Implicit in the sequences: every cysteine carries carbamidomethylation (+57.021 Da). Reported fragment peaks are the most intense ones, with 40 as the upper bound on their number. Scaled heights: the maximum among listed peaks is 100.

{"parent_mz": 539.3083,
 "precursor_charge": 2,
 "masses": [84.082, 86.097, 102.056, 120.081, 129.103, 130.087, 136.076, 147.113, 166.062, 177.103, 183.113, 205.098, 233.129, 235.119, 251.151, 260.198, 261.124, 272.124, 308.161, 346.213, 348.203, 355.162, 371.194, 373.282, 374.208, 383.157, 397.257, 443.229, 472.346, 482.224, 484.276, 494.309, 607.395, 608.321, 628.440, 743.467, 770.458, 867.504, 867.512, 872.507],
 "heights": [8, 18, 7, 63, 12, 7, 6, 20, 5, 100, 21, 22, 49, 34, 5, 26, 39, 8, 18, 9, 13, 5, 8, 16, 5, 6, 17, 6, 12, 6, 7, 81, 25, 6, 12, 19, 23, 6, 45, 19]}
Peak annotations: 147.113 [y1]; 260.198 [y2]; 397.257 [y3]; 494.309 [y4]; 607.395 [y5]; 770.458 [y6]; 867.512 [y7]; 308.161 [b3]; 129.103 [y1-H2O]; 130.087 [y1-NH3]; 183.113 [a2]; 348.203 [internal IPH]; 374.208 [internal PYI]; 608.321 [internal PYIPH]; 84.082 [imm. K-NH3]; 86.097 [imm. L/I]; 136.076 [imm. Y]
Proposed peptide: (pyro)-QVPYIPHLK, probability 0.99
Modifications: cyclisation to pyroglutamate on the N-terminus
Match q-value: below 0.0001
From protein: NADP-dependent oxidoreductase domain-containing protein (BJF96_g247, A0A2J8CH01)
Precursor neutral mass: 1076.602 Da
Stretches of unproven order: Q1-V2

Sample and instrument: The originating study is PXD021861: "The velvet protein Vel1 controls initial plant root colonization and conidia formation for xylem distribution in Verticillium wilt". Sample organism: Verticillium dahliae JR2. The study characterises the four velvet proteins of the plant-pathogenic fungus Verticillium dahliae (Vel1, Vel2, Vel3, Vos1) in development, secondary metabolism and tomato infection. For the proteomics part, GFP-tagged velvet proteins were affinity-purified from vegetative mycelium with GFP-Trap beads and compared with free GFP and wild-type controls to find interaction partners. Experimental condition: strain: JR2; material: mycelium; medium: potato dextrose medium; time: 72 h growth; extract: GFP-Trap affinity pull-down. The enzyme used for digestion was trypsin. Source instrument: Q Exactive HF. Note that fragments of known charge are reported as if singly charged.